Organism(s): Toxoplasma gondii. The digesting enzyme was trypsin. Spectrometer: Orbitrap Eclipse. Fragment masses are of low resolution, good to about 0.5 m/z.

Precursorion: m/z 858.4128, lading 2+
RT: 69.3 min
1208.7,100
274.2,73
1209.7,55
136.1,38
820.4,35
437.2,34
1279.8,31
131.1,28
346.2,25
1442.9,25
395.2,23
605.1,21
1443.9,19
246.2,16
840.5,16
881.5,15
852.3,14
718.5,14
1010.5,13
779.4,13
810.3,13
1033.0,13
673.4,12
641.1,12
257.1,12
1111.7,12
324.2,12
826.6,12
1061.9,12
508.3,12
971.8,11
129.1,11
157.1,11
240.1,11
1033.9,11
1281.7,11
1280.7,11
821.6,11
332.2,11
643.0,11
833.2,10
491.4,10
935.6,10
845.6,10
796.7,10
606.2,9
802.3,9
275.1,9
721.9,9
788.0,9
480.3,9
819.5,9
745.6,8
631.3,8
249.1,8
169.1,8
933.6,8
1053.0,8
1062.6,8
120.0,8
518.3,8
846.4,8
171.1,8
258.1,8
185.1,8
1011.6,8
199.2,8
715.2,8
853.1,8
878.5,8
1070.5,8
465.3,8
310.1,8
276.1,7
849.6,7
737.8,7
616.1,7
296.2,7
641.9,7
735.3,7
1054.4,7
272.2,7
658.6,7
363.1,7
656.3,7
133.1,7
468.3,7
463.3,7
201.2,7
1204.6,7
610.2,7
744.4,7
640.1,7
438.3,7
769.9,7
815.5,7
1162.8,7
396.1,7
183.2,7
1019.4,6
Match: LC(+57.02)YAPTEYSLEIEK (very strong)
Mods: carbamidomethylation on C2
Molecular formula: C77H118N16O26S
Mass error: -0.8 ppm
Intensity explained: 42%
Bonds covered: 9 of 13
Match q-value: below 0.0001
Protein's organism: Toxoplasma gondii
Residues whose order the peaks leave open: L1-C2, E11-K14
Ions assigned: 518.3 [y4], 631.3 [y5 +L], 718.5 [y6 +S], 881.5 [y7 +Y], 1010.5 [y8 +E], 1111.7 [y9 +T], 1208.7 [y10 +P], 1279.8 [y11 +A], 1442.9 [y12 +Y], 721.9 [y12^2], 274.2 [b2 +LC(+57.02)], 437.2 [b3 +Y], 508.3 [b4 +A], 246.2 [a2], 480.3 [a4], 605.1 [y10^2 or b5], 849.6 [precursor-H2O^2], 136.1 [immonium Y], 438.3 [b3 M+1], 1011.6 [y8 M+1], 1209.7 [y10 M+1], 1280.7 [y11 M+1], 1443.9 [y12 M+1]